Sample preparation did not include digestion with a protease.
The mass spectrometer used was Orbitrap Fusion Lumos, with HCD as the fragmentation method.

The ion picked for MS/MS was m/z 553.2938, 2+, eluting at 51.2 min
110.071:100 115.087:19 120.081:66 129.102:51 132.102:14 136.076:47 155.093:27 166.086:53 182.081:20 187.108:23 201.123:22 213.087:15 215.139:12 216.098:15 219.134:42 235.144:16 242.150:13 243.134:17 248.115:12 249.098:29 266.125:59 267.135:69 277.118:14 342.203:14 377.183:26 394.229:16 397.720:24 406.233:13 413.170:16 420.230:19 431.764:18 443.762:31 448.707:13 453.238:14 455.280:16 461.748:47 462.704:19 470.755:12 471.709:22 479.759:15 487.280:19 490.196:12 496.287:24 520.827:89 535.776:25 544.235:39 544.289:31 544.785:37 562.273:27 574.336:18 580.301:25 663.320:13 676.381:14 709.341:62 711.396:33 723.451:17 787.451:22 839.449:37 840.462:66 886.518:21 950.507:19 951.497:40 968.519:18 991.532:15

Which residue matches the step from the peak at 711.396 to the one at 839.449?
Peak-to-peak difference 128.053; matches glutamine (Q), residue mass 128.059.

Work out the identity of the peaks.
166.086 is y1, 267.135 is y2, 840.462 is y7, 968.519 is y8, 266.125 is b2, 711.396 is b6, 839.449 is b7, 420.230 is b7(2+), 470.755 is b8(2+), 377.183 is y3-18, 950.507 is y8-18, 951.497 is y8-17, 248.115 is b2-18, 249.098 is b2-17, 580.301 is b5-18, 461.748 is b8-18(2+), 544.289 is prec-18(2+), 544.785 is prec-17(2+), 242.150 is int LQ, 110.071 is Imm-H, 120.081 is Imm-F

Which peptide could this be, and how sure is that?
HQGKFLQTF
Certainty: 99%
Alternatives: nothing close

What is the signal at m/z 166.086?
Peak m/z 166.086 -> y1: the last residue (F), charge 1+.

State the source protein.
NUAK family SNF1-like kinase 2 (NUAK2, Q9H093), residues 201 to 209.

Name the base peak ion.
The ion at m/z 110.071 is Imm-H, corresponding to the immonium ion of histidine.

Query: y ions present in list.
y1, y2, y7 and y8.